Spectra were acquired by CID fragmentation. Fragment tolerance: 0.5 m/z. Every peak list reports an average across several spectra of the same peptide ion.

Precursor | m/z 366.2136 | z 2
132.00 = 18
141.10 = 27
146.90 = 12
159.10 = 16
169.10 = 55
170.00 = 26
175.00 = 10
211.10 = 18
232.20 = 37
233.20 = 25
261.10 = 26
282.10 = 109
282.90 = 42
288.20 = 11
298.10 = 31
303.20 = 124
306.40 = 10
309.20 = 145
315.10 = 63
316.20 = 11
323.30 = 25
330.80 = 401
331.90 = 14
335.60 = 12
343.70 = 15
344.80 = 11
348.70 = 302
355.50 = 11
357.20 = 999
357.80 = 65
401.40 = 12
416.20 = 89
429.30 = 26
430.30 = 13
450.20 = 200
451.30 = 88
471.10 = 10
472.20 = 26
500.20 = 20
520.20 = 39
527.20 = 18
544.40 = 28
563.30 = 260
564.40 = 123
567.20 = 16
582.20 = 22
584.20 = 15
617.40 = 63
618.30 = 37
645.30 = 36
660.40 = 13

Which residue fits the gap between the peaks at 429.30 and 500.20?
Observed 70.90, residue mass 71.04, matched to alanine (A).

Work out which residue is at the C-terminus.
Arginine [R].

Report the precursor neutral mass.
Multiplying (m/z − 1.00728) by 2 gives a neutral mass of 730.413 Da.

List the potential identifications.
1) APLFAGR 99%

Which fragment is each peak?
{"357.20": "precursor-H2O++", "330.80": "y6++", "563.30": "y5", "450.20": "y4", "303.20": "y3", "564.40": "y5 isotope", "282.10": "b3", "169.10": "b2", "232.20": "y2", "141.10": "a2", "429.30": "b4", "500.20": "b5"}

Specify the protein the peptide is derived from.
Oxygen-independent coproporphyrinogen III oxidase (hemN, P32131), residues 97 to 103.

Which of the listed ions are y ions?
y2, y3, y4, y5 and y6.

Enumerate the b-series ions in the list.
b2, b3, b4 and b5.

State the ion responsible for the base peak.
The peak at m/z 357.20 is precursor-H2O++: the whole peptide after loss of water.